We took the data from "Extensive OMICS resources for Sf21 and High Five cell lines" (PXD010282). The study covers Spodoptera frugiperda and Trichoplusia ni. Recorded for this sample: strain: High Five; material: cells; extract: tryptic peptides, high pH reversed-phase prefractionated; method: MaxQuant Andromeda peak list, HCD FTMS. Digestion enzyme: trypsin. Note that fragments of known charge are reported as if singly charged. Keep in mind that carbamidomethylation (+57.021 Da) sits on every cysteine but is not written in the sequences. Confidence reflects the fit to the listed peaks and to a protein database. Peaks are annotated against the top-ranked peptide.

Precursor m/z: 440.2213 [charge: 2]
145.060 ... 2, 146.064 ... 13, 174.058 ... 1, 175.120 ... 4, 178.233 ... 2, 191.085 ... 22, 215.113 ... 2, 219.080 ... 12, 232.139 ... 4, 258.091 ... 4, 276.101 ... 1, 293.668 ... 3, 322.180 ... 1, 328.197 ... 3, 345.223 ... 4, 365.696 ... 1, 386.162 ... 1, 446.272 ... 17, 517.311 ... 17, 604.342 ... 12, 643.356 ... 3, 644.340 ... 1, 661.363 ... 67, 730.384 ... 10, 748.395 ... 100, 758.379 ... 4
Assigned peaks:
ion	m/z
y8	748.395
y7	661.363
a2	191.085
y5	517.311
y4	446.272
y6	604.342
b2	219.080
y8-H2O	730.384
y3	345.223
y1	175.120
y2	232.139
b3-H2O	258.091
y7-H2O	643.356
y6-H2O++	293.668
y3-NH3	328.197
y2-NH3	215.113
SG internal	145.060
y7-NH3	644.340
y7-H2O++	322.180
y8-H2O++	365.696
b3	276.101
Match: MSGSATLGR, high
Modifications: none | Molecular formula: C34H62N12O13S | Calculated monoisotopic mass: 878.4280 Da | Precursor error: +0.1 ppm | Cleavages seen: 8 of 8 | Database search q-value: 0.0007 | Precursor neutral mass: 878.428 Da | Residues whose order the peaks leave open: none